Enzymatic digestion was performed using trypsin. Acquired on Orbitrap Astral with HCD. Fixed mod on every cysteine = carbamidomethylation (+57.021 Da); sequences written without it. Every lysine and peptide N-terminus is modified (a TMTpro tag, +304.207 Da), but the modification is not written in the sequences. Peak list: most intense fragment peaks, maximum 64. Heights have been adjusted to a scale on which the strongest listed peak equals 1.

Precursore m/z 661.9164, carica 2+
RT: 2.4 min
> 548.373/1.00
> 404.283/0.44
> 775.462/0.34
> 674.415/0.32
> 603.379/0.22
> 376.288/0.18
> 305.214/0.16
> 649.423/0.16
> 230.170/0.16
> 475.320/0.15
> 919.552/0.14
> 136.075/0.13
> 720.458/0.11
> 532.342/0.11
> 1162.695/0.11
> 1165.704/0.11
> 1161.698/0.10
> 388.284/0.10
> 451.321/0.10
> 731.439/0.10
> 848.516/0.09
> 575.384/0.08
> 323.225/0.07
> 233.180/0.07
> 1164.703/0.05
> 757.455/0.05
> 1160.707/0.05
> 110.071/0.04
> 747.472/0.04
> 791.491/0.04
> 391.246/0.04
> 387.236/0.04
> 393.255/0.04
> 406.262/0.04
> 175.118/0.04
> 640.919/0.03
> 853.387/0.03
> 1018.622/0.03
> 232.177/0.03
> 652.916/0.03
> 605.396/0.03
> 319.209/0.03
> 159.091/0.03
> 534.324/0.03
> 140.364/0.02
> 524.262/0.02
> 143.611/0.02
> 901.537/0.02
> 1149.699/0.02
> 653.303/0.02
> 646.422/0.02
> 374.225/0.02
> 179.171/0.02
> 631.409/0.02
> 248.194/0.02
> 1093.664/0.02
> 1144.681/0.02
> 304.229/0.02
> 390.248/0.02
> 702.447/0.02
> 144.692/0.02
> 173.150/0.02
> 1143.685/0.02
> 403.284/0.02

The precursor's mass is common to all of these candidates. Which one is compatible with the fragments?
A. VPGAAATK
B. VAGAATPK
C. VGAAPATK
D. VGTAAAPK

Answer: B
Totals of matched b and y ions: 3 for A, 13 for B, 7 for C and 5 for D.

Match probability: 0.99
Explained peaks:
451.321 → y1
548.373 → y2
649.423 → y3
720.458 → y4
791.491 → y5
848.516 → y6
919.552 → y7
404.283 → b1
475.320 → b2
532.342 → b3
603.379 → b4
674.415 → b5
775.462 → b6
631.409 → y3-H2O
702.447 → y4-H2O
901.537 → y7-H2O
757.455 → b6-H2O
376.288 → a1
575.384 → a4
646.422 → a5
747.472 → a6
652.916 → prec-H2O²⁺
305.214 → cleaved tag